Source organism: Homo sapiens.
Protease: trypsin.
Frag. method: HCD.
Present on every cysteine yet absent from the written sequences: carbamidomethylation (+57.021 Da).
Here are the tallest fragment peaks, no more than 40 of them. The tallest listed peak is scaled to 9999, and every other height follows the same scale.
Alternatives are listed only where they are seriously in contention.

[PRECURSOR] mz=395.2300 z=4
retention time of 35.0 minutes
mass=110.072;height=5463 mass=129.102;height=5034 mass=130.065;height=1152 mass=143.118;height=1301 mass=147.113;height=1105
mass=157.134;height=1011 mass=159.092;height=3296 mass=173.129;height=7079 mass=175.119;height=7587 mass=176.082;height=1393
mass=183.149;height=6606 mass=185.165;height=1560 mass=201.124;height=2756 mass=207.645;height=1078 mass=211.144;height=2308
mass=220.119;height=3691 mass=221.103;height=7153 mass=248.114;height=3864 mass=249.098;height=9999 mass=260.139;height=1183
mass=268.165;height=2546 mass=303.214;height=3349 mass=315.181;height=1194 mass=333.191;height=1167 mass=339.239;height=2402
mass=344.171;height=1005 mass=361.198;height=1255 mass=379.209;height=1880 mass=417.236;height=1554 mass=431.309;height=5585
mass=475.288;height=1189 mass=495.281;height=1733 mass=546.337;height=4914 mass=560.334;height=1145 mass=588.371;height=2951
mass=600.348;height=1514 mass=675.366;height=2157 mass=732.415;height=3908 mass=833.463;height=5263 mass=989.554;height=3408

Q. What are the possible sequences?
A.
  LQHPLGVTWDKKR, 0.99

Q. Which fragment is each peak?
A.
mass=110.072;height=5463 [imm H] mass=129.102;height=5034 [n/a] mass=130.065;height=1152 [n/a] mass=143.118;height=1301 [n/a] mass=147.113;height=1105 [n/a]
mass=157.134;height=1011 [n/a] mass=159.092;height=3296 [imm W] mass=173.129;height=7079 [int. VT-CO] mass=175.119;height=7587 [y1] mass=176.082;height=1393 [n/a]
mass=183.149;height=6606 [int. PL-CO] mass=185.165;height=1560 [n/a] mass=201.124;height=2756 [int. VT] mass=207.645;height=1078 [y3-NH3++] mass=211.144;height=2308 [int. PL]
mass=220.119;height=3691 [n/a] mass=221.103;height=7153 [n/a] mass=248.114;height=3864 [n/a] mass=249.098;height=9999 [n/a] mass=260.139;height=1183 [n/a]
mass=268.165;height=2546 [int. PLG] mass=303.214;height=3349 [y2] mass=315.181;height=1194 [n/a] mass=333.191;height=1167 [n/a] mass=339.239;height=2402 [n/a]
mass=344.171;height=1005 [n/a] mass=361.198;height=1255 [b3-H2O] mass=379.209;height=1880 [b3] mass=417.236;height=1554 [y6++] mass=431.309;height=5585 [y3]
mass=475.288;height=1189 [n/a] mass=495.281;height=1733 [y8++] mass=546.337;height=4914 [y4] mass=560.334;height=1145 [n/a] mass=588.371;height=2951 [n/a]
mass=600.348;height=1514 [y10++] mass=675.366;height=2157 [n/a] mass=732.415;height=3908 [y5] mass=833.463;height=5263 [y6] mass=989.554;height=3408 [y8]

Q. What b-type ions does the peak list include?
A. b3.